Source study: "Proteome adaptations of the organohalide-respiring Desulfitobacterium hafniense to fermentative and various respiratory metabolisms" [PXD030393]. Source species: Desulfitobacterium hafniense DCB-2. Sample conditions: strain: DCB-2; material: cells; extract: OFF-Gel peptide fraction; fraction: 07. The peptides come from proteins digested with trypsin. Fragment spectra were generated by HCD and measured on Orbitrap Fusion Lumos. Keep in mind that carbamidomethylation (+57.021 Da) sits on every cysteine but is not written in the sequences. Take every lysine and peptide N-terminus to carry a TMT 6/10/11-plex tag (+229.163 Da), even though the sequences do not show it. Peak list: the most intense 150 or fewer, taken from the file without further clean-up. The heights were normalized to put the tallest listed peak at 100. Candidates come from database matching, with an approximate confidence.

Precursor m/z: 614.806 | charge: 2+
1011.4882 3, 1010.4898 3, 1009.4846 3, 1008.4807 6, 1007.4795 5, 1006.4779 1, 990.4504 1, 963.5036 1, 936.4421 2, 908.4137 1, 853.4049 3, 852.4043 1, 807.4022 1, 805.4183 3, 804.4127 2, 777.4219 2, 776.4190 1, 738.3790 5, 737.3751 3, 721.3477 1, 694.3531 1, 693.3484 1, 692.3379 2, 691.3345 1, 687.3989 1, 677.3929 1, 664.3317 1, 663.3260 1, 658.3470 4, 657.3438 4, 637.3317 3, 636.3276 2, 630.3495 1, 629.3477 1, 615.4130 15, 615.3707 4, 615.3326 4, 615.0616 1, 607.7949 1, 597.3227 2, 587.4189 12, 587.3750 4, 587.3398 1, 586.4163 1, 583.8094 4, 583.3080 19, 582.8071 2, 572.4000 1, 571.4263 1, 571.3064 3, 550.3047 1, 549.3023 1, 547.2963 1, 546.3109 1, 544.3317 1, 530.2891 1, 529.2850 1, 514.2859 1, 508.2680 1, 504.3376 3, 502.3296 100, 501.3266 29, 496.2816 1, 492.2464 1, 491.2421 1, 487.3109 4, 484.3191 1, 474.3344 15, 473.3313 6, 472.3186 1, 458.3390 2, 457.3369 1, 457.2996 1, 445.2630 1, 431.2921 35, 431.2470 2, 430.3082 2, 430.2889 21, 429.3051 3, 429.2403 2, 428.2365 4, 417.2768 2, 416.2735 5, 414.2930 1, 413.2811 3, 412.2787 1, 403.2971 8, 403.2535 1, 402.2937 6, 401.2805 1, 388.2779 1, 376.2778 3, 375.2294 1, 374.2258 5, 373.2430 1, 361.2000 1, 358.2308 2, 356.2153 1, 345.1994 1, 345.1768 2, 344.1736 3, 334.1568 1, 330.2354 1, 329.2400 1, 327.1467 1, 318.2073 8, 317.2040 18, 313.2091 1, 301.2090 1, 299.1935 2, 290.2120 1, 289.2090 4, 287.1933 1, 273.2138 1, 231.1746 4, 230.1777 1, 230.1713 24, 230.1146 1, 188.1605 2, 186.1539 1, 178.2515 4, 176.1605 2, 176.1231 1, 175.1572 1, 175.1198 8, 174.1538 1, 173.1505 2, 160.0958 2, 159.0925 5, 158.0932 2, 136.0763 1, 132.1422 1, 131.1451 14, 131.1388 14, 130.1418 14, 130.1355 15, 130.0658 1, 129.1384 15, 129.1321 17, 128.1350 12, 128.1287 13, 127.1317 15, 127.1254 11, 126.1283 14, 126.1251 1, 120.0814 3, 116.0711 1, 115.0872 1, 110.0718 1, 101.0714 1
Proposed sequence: M(+15.99)DTQFWR
Probability correct: 0.90
Mods: oxidation on M1
Theoretical neutral mass: 1227.5909 Da
Explained intensity: 33%
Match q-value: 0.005
Species: Desulfitobacterium hafniense
Measured neutral mass: 1227.597 Da
Matched peaks: [(101.0714, "immonium Q"), (120.0814, "immonium F"), (126.1251, "tag reporter"), (126.1283, "tag reporter"), (127.1254, "tag reporter"), (127.1317, "tag reporter"), (128.1287, "tag reporter"), (128.1350, "tag reporter"), (129.1321, "tag reporter"), (129.1384, "tag reporter"), (130.1355, "tag reporter"), (130.1418, "tag reporter"), (131.1388, "tag reporter"), (131.1451, "tag reporter"), (132.1422, "tag reporter+i"), (158.0932, "y_1-NH3"), (159.0925, "immonium W"), (175.1198, "y_1"), (176.1231, "y_1+i"), (230.1713, "tag ion"), (231.1746, "tag ion+i"), (344.1736, "y_2-NH3"), (361.2000, "y_2"), (428.2365, "b_2-CH4SO"), (429.2403, "b_2-CH4SO+i"), (491.2421, "y_3-NH3"), (508.2680, "y_3"), (529.2850, "b_3-CH4SO"), (530.2891, "b_3-CH4SO+i"), (582.8071, "p-CH4SO²⁺"), (636.3276, "y_4"), (657.3438, "b_4-CH4SO"), (693.3484, "a_4"), (721.3477, "b_4"), (737.3751, "y_5"), (804.4127, "b_5-CH4SO"), (852.4043, "y_6")]